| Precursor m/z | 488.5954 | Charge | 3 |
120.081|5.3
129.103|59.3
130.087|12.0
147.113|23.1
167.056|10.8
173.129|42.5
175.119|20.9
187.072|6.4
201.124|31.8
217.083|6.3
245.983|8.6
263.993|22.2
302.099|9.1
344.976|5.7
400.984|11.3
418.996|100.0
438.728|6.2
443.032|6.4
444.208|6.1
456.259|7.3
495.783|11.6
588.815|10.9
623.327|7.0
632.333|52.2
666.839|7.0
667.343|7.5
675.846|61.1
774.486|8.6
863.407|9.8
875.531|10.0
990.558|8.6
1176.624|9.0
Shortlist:
  LSSGEDTTELRKK (0.99)
Calculated mass: 1462.7627 Da; Share of listed intensity explained: 63%; Neutral mass: 1462.764 Da; Stretches of unproven order: G4-E5, T8-K12
Matched peaks: y1-H2O = 129.10, y1-NH3 = 130.09, y1 = 147.11, a2 = 173.13, internal-GE = 187.07, b2 = 201.12, internal-DT = 217.08, internal-GED = 302.10, y8^2 = 495.78, y10^2 = 588.82, y11-H2O^2 = 623.33, y11^2 = 632.33, y12-H2O^2 = 666.84, y12-H2O^2 iso1 = 667.34, y12^2 = 675.85, y6 = 774.49, y7 = 875.53, y8 = 990.56, y10 = 1176.62

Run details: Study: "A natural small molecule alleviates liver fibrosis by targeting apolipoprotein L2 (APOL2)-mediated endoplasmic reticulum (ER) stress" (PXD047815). Organism: Homo sapiens. Sample details: strain: LX-2; material: cell lysate; treatment: TGF-β1. The protease here was trypsin. The peptide ions were fragmented by HCD; the mass spectrometer was Q Exactive.